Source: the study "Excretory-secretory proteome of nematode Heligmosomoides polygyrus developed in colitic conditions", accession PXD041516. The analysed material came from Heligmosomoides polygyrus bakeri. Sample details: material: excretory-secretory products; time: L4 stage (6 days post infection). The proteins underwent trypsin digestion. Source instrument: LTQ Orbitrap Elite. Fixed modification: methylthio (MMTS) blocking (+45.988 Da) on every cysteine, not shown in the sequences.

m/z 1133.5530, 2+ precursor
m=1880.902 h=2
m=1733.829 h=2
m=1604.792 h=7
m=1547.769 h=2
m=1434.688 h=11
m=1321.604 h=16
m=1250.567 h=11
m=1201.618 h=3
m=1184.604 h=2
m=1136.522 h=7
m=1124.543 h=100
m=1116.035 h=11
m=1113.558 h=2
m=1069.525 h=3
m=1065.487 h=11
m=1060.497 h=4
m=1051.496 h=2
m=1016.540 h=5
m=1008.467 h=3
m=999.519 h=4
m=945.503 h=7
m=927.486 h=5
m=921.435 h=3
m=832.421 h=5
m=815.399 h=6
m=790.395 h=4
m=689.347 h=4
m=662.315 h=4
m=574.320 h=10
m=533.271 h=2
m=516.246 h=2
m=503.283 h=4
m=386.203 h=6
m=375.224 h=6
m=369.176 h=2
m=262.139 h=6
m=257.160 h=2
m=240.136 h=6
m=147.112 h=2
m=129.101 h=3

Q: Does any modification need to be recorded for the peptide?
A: No modification to report.

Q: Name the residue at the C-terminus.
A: Lysine, i.e. K.

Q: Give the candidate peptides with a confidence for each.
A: QKEFEGLLANAGSMTDAQIDK, 99%

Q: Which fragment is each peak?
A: y1-H2O = 129.10; y1 = 147.11; b2-NH3 = 240.14; b2 = 257.16; y2 = 262.14; b3-NH3 = 369.18; y3 = 375.22; b3 = 386.20; y4 = 503.28; b4-NH3 = 516.25; b4 = 533.27; y5 = 574.32; b5 = 662.32; y6 = 689.35; y7 = 790.40; b7-NH3 = 815.40; b7 = 832.42; y8 = 921.44; b8-H2O = 927.49; b8 = 945.50; b9-NH3 = 999.52; y9 = 1008.47; b9 = 1016.54; b20-H2O 2+ = 1051.50; b20 2+ = 1060.50; y10 = 1065.49; y20 2+ = 1069.53; b10-NH3 = 1113.56; precursor-H2O 2+ = 1124.54; y11 = 1136.52; b11-NH3 = 1184.60; b11 = 1201.62; y12 = 1250.57; y13 = 1321.60; y14 = 1434.69; y15 = 1547.77; y16 = 1604.79; y17 = 1733.83; y18 = 1880.90

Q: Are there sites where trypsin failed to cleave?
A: 1 found, after K2.

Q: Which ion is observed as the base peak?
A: The peak at m/z 1124.543 belongs to precursor-H2O 2+, i.e. the whole peptide after loss of water.

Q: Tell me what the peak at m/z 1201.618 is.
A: m/z: 1201.618 | Ion: b11 | Description: the first 11 residues (QKEFEGLLANA), charge 1+